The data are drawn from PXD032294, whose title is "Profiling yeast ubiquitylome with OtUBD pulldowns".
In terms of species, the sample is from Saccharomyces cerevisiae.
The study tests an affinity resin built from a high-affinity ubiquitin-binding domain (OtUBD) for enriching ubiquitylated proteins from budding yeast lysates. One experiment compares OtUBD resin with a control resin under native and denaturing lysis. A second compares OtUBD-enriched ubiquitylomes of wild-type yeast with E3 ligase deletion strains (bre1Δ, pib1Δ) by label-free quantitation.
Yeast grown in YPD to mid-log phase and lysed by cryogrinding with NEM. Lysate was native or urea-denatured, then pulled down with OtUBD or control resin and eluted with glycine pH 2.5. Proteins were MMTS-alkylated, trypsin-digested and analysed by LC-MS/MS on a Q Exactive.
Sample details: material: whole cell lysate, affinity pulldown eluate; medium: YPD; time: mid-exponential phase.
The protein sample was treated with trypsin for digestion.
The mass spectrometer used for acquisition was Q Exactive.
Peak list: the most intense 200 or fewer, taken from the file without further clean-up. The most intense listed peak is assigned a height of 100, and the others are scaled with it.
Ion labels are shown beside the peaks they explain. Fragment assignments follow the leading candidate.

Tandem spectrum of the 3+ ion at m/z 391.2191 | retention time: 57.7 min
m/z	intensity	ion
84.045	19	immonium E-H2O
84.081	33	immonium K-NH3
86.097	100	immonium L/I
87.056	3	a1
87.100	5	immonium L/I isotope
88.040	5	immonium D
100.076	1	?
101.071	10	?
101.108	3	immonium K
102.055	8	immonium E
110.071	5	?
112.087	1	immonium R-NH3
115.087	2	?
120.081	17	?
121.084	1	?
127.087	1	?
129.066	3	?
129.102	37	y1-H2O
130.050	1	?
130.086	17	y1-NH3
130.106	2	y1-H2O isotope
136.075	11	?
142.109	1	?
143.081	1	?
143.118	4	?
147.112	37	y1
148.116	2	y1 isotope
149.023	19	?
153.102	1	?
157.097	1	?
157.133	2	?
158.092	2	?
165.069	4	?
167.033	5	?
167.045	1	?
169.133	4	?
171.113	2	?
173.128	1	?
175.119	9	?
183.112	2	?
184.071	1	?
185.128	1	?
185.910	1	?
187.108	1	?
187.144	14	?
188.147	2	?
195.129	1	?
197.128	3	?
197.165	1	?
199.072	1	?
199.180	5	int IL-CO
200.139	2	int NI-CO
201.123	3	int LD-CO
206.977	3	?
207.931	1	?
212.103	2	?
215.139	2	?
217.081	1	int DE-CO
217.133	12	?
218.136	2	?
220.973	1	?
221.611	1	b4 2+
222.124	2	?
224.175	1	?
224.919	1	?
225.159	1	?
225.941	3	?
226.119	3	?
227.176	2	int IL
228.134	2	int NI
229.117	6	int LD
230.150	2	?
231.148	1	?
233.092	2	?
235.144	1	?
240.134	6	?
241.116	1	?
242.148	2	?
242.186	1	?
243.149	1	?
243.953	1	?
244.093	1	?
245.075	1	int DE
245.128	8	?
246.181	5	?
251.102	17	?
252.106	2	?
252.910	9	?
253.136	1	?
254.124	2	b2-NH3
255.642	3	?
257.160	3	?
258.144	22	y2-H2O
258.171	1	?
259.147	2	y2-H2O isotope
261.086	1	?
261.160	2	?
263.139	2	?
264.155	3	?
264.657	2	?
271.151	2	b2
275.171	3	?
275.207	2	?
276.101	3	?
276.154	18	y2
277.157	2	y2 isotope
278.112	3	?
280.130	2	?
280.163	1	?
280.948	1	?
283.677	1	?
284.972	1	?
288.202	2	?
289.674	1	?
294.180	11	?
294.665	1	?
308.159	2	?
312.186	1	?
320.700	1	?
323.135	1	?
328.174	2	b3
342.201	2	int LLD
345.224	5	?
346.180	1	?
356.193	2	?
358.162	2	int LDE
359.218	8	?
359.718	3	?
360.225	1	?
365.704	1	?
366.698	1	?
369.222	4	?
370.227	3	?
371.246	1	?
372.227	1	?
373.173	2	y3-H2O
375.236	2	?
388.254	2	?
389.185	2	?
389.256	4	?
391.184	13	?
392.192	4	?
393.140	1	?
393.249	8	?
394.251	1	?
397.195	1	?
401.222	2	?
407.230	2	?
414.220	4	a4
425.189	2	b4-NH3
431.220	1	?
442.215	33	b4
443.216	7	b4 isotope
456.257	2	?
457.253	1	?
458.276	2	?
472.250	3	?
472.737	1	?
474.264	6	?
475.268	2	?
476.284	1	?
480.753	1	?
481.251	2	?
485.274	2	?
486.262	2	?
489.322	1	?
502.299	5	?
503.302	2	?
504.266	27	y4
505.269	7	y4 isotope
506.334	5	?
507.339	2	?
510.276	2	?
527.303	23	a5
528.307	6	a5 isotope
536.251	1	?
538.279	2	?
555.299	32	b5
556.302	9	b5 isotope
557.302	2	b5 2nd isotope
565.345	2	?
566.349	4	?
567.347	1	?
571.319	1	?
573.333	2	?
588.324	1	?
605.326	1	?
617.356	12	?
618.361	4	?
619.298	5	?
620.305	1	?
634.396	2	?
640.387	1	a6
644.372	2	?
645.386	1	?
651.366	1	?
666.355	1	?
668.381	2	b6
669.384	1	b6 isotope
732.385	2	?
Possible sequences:
- NRGNILLDEK	almost certain
Elemental formula: C49H86N16O17; From protein: Arrestin-related trafficking adapter 6 (ALY1, P36117); Protein positions: 439-448